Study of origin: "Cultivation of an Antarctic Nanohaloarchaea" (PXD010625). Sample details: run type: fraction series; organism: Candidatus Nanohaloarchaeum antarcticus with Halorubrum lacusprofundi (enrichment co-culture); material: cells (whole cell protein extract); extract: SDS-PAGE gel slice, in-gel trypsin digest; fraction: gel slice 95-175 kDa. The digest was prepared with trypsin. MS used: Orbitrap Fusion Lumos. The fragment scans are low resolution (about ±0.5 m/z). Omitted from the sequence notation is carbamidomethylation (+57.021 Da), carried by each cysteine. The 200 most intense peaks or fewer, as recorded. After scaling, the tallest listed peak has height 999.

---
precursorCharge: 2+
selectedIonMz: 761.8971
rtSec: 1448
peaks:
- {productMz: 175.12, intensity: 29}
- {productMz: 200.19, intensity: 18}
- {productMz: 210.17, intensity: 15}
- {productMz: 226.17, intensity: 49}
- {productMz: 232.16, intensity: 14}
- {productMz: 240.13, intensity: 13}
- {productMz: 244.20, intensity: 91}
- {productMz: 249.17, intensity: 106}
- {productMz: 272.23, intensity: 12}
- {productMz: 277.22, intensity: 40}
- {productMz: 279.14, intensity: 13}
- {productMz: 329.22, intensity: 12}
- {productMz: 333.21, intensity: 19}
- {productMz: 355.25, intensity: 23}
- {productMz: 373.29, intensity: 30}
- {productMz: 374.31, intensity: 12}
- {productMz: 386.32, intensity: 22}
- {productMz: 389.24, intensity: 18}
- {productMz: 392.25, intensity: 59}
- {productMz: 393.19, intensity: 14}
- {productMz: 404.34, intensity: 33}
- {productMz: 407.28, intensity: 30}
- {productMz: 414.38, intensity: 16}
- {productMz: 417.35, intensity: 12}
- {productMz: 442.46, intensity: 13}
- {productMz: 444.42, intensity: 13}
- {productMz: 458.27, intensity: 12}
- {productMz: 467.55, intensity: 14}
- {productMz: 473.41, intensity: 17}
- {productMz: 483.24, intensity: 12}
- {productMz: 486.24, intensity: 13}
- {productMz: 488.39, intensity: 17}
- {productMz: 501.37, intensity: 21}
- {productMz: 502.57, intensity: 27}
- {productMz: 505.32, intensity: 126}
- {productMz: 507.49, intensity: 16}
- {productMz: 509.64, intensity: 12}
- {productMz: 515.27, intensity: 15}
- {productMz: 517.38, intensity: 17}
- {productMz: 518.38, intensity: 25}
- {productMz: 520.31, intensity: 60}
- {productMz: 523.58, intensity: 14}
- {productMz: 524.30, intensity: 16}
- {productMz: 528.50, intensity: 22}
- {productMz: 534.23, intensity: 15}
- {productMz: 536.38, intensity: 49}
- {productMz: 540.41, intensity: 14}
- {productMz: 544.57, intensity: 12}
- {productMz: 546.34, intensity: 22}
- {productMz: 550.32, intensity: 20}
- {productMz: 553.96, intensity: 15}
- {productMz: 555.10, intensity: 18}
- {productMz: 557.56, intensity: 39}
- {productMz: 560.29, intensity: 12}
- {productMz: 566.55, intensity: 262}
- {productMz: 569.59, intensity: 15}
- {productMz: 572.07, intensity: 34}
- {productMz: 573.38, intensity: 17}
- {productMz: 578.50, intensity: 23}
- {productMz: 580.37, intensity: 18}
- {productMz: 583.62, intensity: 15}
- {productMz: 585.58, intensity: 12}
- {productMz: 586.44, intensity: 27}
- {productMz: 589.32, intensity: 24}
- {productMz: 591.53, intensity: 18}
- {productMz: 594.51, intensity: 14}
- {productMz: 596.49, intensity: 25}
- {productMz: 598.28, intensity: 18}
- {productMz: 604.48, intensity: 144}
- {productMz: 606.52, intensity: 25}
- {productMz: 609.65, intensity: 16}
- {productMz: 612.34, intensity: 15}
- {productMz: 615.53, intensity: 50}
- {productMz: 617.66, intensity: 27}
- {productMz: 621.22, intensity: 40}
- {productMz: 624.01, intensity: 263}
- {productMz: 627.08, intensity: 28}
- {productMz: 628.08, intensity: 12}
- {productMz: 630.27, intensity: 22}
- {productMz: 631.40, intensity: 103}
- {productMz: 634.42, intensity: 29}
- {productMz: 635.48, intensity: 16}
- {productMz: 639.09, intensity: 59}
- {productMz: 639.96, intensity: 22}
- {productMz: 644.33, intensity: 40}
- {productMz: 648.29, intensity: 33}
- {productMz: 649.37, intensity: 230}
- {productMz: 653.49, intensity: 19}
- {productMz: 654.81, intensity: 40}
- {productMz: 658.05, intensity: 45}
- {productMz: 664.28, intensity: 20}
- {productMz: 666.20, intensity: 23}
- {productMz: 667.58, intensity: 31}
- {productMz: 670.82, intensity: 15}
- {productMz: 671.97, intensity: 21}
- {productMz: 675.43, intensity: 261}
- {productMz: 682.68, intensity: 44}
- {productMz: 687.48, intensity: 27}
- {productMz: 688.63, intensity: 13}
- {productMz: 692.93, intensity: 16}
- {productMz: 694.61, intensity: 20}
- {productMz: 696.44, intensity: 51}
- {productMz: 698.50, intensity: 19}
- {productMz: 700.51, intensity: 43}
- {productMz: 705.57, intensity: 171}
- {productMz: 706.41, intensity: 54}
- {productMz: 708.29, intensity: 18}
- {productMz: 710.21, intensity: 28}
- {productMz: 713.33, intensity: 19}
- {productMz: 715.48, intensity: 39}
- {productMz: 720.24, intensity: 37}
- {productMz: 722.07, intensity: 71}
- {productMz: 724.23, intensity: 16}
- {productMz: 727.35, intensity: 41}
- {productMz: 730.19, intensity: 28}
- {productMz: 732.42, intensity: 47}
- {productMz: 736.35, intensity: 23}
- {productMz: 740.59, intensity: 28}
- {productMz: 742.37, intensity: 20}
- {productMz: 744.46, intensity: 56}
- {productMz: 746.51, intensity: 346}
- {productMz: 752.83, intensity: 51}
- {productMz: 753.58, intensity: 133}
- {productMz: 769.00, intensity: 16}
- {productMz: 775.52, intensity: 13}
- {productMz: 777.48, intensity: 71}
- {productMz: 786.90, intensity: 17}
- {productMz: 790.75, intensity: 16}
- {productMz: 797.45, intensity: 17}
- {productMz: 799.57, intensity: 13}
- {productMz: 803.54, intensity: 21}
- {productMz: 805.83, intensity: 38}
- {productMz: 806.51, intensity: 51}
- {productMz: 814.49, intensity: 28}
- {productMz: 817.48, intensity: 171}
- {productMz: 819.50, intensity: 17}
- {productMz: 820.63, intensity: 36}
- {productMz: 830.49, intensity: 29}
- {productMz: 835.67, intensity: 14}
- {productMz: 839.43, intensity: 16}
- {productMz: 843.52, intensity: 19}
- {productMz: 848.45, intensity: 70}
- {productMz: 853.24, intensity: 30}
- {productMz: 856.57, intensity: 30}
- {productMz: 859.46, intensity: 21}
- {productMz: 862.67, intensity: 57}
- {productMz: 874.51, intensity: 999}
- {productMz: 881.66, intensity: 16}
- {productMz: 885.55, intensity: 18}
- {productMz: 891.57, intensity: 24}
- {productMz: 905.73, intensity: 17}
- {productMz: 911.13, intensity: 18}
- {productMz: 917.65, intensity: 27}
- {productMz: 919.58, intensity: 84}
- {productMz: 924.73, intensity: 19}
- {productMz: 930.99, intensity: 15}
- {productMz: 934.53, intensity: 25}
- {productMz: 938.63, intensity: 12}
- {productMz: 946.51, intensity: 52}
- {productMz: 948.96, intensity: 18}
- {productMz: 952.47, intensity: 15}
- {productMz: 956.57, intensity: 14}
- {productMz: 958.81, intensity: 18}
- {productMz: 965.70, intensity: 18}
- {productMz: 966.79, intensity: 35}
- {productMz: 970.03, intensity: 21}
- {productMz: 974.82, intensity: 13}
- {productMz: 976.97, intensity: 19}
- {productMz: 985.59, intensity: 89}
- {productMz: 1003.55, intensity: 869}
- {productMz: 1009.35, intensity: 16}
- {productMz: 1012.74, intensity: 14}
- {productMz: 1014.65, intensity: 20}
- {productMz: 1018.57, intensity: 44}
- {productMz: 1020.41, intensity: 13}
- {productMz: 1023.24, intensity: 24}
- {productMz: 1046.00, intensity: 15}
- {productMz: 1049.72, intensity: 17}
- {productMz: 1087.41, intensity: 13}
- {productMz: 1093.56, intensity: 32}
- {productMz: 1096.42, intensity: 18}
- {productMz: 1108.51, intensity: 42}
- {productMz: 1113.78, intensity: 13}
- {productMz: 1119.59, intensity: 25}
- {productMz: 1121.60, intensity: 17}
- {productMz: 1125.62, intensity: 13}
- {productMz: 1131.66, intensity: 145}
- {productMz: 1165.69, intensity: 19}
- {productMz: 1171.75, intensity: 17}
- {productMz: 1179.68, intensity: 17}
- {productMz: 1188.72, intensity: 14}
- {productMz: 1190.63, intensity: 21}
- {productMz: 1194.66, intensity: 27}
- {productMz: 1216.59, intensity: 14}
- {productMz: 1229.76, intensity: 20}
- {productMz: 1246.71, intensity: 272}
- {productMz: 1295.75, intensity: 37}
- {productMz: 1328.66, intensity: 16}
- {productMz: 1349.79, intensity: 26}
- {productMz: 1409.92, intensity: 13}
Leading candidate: LYDKEGAAAVTATGR - firm
Mods: none
Formula: C65H107N19O23
Calculated mass: 1521.7787 Da
Explained intensity: 57%
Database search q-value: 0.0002
Neutral mass: 1521.780 Da
Labelled peaks: y1 (175.12) | y4 (404.34) | y5 (505.32) | y6 (604.48) | y7 (675.43) | y8 (746.51) | y9 (817.48) | y10 (874.51) | y11 (1003.55) | y12 (1131.66) | y12 2+ (566.55) | y13 (1246.71) | y13 2+ (624.01) | y14 2+ (705.57) | b2 (277.22) | b3 (392.25) | b4 (520.31) | b5 (649.37) | b6 (706.41) | b7 (777.48) | b8 (848.45) | b9 (919.58) | b10 (1018.57) | b11 (1119.59) | b12 (1190.63) | y4-H2O (386.32) | y6-H2O (586.44) | y10-H2O (856.57) | y11-H2O (985.59) | b5-H2O (631.40) | b8-H2O (830.49) | a2 (249.17) | b3 isotope (393.19)